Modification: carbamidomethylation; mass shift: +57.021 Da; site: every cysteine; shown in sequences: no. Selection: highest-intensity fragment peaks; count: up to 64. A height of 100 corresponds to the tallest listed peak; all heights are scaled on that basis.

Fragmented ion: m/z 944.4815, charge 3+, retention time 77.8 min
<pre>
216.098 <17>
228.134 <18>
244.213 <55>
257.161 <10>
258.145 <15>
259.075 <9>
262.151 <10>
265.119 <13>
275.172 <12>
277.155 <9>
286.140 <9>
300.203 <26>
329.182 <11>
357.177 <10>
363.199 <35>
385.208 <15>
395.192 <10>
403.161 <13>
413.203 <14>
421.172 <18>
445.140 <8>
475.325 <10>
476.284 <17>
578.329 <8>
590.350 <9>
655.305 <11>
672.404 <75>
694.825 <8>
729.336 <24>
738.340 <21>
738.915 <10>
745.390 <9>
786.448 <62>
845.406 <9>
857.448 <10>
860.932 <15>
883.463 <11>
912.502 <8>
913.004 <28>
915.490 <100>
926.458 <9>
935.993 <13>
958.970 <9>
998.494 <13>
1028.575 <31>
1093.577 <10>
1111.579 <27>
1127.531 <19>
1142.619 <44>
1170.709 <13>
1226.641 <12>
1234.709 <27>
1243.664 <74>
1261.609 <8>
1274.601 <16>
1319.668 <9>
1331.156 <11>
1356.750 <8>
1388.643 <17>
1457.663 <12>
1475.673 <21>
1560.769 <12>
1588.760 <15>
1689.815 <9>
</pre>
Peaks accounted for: 262.15 y2+, 363.20 y3+, 476.28 y4+, 672.40 y6+, 786.45 y7+, 915.49 y8+, 1028.58 y9+, 1142.62 y10+, 1243.66 y11+, 1356.75 y12+, 1331.16 y23++, 228.13 b3+, 357.18 b4+, 883.46 b8+, 1127.53 b10+, 1274.60 b11+, 1388.64 b12+, 694.83 b12++, 1475.67 b13+, 738.34 b13++, 1588.76 b14+, 1689.82 b15+, 845.41 b15++, 958.97 b17++, 1226.64 y11-NH3+, 1457.66 b13-H2O+, 729.34 b13-H2O++, 329.18 a4+, 1560.77 a14+, 216.10 int. TN, 286.14 int. VGE
Candidate: AVGEEQLREDFNSITNLENPVITSR 99%
Precursor mass error: +4.6 ppm | Share of listed intensity explained: 61% | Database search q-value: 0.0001 | Observed mass: 2830.423 Da | Order not shown by the fragments: A1-V2, E5-R8, E9-D10, P20-V21, S24-R25

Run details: Sample: Entamoeba histolytica HM-1:IMSS. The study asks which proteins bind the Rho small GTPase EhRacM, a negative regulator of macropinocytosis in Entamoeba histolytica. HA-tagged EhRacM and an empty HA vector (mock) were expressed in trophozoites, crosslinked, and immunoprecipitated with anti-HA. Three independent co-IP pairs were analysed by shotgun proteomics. The sample: strain: HM-1:IMSS; material: trophozoites; genotype: empty vector (pEhEx-HA mock); treatment: DSP crosslinking; medium: BIS medium; extract: anti-HA co-immunoprecipitation eluate. Digestion protease: trypsin. Instrument of acquisition: Orbitrap Fusion Lumos.